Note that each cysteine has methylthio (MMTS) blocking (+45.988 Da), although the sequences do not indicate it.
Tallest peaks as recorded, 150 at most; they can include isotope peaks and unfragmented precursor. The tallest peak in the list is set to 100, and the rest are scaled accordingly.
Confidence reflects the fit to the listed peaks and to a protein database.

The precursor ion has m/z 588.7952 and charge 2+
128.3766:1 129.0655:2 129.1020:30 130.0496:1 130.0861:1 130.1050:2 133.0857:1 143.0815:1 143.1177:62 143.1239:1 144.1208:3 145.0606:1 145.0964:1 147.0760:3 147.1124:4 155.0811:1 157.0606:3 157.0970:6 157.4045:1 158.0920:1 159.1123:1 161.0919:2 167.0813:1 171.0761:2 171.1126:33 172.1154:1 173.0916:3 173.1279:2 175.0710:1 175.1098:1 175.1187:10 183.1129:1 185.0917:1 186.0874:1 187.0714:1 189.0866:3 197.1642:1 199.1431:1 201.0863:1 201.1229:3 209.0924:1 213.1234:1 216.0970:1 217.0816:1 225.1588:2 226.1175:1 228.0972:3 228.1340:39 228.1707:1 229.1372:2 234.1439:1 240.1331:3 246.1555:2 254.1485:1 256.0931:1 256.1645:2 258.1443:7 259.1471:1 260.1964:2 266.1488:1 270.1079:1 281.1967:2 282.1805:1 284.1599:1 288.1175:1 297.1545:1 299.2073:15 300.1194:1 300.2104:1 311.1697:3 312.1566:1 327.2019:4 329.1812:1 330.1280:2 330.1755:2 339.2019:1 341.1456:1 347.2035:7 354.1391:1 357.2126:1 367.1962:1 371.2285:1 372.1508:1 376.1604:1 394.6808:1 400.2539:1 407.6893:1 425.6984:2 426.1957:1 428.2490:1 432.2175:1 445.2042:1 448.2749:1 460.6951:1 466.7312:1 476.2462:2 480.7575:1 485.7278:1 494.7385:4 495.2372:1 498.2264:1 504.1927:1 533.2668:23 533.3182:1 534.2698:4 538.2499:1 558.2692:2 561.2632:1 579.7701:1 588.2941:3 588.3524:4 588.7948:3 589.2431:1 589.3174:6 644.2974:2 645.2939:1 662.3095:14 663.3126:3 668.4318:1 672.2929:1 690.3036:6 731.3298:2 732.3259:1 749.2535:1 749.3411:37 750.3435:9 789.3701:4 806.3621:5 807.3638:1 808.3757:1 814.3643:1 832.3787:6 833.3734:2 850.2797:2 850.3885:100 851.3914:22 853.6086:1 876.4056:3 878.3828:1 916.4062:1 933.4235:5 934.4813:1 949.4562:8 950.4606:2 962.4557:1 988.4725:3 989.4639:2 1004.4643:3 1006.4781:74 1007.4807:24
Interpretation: AVGVTSEGETAR
Reliability: 0.99
Mods: none
Error: -2.0 ppm
Bonds covered: 10 of 11
From protein: Guanosine nucleotide diphosphate dissociation inhibitor (AXG93_4620s1770, A0A176VYM0)
Protein positions: 266-277
Taxon: Marchantia polymorpha
Neutral mass: 1175.576 Da
Peak identities:
- y1, 175.12
- y2, 246.16
- y3, 347.20
- y4, 476.25
- y5, 533.27
- y6, 662.31
- y7, 749.34
- y8, 850.39
- y8++, 425.70
- y9, 949.46
- y10, 1006.48
- b2, 171.11
- b3, 228.13
- b4, 327.20
- b5, 428.25
- y1-NH3, 158.09
- y3-NH3, 330.18
- y6-H2O, 644.30
- y7-H2O, 731.33
- y8-H2O, 832.38
- y10-H2O, 988.47
- y10-H2O++, 494.74
- a2, 143.12
- a4, 299.21
- a5, 400.25
- precursor++, 588.79
- internal-VG-CO, 129.10
- internal-TA-CO, 145.10
- internal-TA-H2O, 155.08
- internal-VG, 157.10
- internal-TS-CO, 161.09
- internal-TS-H2O, 171.08
- internal-TA, 173.09
- internal-VT-CO, 173.13
- internal-VT-H2O, 183.11
- internal-EG, 187.07
- internal-TS, 189.09
- internal-VT, 201.12
- internal-SE, 217.08
- internal-GVT-H2O, 240.13
- internal-VGV, 256.16
- internal-GVT, 258.14
- internal-GET-H2O, 270.11
- internal-GET, 288.12
- internal-VGVT, 357.21
- internal-VG-CO isotope, 130.11
- a2 isotope, 144.12
- b2 isotope, 172.12
- b3 isotope, 229.14
- internal-GVT isotope, 259.15
- a4 isotope, 300.21
- y8++ isotope, 426.20
- y10-H2O++ isotope, 495.24
- y5 isotope, 534.27
- y6 isotope, 663.31
- y7 isotope, 750.34
- y8 isotope, 851.39
- y9 isotope, 950.46
- y10 isotope, 1007.48
Likely co-fragmented peptide: SSAGSVEEAADR (2+, m/z 589.77): b2 175.07, y4 432.22, y5 561.26, y6 690.30, y7 789.37, y8 876.41, y9 933.42, y10 1004.46

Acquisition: organism=Marchantia polymorpha. Protease for the digest: trypsin. Instrument: Orbitrap Exploris 480; fragmentation: HCD.